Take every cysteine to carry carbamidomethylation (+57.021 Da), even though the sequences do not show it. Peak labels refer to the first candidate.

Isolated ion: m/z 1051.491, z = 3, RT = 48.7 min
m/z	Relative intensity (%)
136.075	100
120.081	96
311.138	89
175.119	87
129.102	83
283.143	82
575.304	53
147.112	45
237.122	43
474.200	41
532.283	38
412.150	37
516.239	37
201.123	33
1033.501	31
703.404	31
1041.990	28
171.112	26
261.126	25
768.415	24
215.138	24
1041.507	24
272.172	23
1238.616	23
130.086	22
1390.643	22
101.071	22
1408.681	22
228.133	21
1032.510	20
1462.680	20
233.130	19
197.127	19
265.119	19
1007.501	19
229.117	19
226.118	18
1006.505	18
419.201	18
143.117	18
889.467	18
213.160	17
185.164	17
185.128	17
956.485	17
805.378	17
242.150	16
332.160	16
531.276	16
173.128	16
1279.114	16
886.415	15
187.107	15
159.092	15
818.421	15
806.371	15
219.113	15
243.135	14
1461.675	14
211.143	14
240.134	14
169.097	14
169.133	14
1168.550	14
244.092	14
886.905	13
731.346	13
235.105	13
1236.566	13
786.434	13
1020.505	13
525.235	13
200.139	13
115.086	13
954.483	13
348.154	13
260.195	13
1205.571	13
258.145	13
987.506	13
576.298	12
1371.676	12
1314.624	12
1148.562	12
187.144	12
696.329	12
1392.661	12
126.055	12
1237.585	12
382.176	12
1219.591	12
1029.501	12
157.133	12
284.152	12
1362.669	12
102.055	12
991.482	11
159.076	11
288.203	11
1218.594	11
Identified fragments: 147.11 -> y1 | 575.30 -> y5 | 703.40 -> y6 | 818.42 -> y7 | 889.47 -> y8 | 576.30 -> y10(2+) | 1238.62 -> y11 | 1041.51 -> y18(2+) | 1205.57 -> y21(2+) | 1279.11 -> y22(2+) | 1314.62 -> y23(2+) | 265.12 -> b2 | 412.15 -> b3 | 525.24 -> b4 | 129.10 -> y1-18 | 130.09 -> y1-17 | 1032.51 -> y18-18(2+) | 1362.67 -> y24-17(2+) | 348.15 -> b3-64 | 1041.99 -> b18-18(2+) | 237.12 -> a2 | 240.13 -> internal GLS-18 | 258.15 -> internal GLS | 332.16 -> internal M(+15.99)LA | 102.06 -> E immonium | 120.08 -> F immonium | 136.08 -> Y immonium | 159.09 -> W immonium
Best match: TYM(+15.99)LAFDVNDEKN(+0.98)WGLSVYADKPETTK - 80% or TYM(+15.99)LAFDVN(+0.98)DEKNWGLSVYADKPETTK - 10%
Too few site-determining ions to place the modification firmly.

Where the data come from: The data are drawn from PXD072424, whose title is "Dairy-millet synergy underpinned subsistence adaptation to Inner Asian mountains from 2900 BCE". In terms of species, the sample is from Homo sapiens. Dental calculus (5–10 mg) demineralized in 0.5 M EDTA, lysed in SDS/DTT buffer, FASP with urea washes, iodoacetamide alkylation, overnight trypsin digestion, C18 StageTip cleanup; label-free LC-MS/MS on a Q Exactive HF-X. Experimental condition: material: dental calculus; extract: EDTA demineralization, FASP tryptic digest. Protein digestion was performed with trypsin.